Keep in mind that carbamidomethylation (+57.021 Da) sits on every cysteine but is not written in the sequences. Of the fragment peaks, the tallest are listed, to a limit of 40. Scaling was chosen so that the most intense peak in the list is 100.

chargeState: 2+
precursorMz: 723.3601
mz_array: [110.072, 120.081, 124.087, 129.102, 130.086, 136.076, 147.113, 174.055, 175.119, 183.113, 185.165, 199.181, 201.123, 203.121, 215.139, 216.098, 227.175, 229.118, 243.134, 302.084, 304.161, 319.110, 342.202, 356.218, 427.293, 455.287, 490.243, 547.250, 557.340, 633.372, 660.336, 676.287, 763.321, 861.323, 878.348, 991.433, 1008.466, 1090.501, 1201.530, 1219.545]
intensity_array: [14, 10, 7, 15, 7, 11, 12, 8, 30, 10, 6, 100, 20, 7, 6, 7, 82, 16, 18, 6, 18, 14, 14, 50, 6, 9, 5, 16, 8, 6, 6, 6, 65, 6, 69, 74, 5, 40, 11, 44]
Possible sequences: {"LLEVIDSENEER": "confident"}
Modifications: none | Calculated mass: 1444.7046 Da | Precursor mass error: +0.8 ppm | Precursor neutral mass: 1444.706 Da | Peptide ends: one end was not made by the enzyme | Residues the ladder does not order: N9-E10
Assigned peaks: y1 at 175.119, y2 at 304.161, y4 at 547.250, y5 at 676.287, y6 at 763.321, y7 at 878.348, y8 at 991.433, y9 at 1090.501, y10 at 1219.545, b2 at 227.175, b3 at 356.218, b4 at 455.287, y7-NH3 at 861.323, y10-H2O at 1201.530, a2 at 199.181, a4 at 427.293, internal-EV-CO at 201.123, internal-LE-CO at 215.139, internal-EV at 229.118, internal-LE at 243.134, internal-LEV at 342.202

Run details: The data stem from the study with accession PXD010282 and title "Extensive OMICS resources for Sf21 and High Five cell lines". The study's record names Spodoptera frugiperda and Trichoplusia ni. Sample details: strain: Sf21; material: cells; extract: tryptic peptides, high pH reversed-phase prefractionated; method: MaxQuant Andromeda peak list, HCD FTMS. Proteins were cut into peptides with trypsin. Fragment peaks have been charge-reduced to 1+ wherever their charge could be determined.